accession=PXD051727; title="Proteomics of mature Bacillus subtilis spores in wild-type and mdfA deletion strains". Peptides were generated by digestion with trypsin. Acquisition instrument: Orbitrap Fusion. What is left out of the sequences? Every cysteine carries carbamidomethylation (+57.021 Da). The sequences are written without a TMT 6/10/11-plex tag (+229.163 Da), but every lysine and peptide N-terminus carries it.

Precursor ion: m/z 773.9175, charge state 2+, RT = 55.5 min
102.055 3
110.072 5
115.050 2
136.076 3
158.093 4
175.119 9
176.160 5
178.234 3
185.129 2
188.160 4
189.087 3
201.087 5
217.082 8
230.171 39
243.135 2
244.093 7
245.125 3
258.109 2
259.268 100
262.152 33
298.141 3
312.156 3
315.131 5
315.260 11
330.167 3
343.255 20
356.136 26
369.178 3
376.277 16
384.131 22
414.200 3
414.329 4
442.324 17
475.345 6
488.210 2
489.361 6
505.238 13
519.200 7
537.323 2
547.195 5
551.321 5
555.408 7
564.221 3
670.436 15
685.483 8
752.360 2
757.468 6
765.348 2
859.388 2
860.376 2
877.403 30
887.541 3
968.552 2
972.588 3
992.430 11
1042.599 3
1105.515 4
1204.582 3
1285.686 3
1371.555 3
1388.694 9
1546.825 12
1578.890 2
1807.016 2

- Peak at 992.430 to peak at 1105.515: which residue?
  They sit 113.085 apart, and that matches leucine or isoleucine (L/I) (residue mass 113.084).

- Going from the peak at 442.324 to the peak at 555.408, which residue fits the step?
  Gap 113.084: leucine or isoleucine (L/I), residue mass 113.084.

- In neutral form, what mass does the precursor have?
  1545.820 Da, found by subtracting 1.00728 from the m/z and multiplying the difference by 2.

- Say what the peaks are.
  175.119 y1 +R; 262.152 y2 +S; 505.238 y4 +QD; 877.403 y8; 992.430 y9 +N[+0.9840]; 1105.515 y10 +I; 1204.582 y11 +V; 343.255 b1 +L; 442.324 b2 +V; 555.408 b3 +I; 670.436 b4 +N[+0.9840]; 757.468 b5 +S; 1042.599 b8 +LGD; 1285.686 b10 +QD; 158.093 y1-NH3; 245.125 y2-NH3; 488.210 y4-NH3; 859.388 y8-H2O; 860.376 y8-NH3; 315.260 a1; 414.329 a2; 1546.825 prec; 414.200 LGDQ internal; 230.171 intact tag

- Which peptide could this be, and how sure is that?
    LVIN[+0.9840]SLGDQDSR | 99%

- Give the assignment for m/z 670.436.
  The annotation at m/z 670.436 is b4, which stands for the first 4 residues (LVIN), charge 1+.

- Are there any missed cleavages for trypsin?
  None.

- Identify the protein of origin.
  Histidine--tRNA ligase (hisS, O32039), residues 162 to 173.

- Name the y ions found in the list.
  y1, y2, y4, y8, y9, y10 and y11.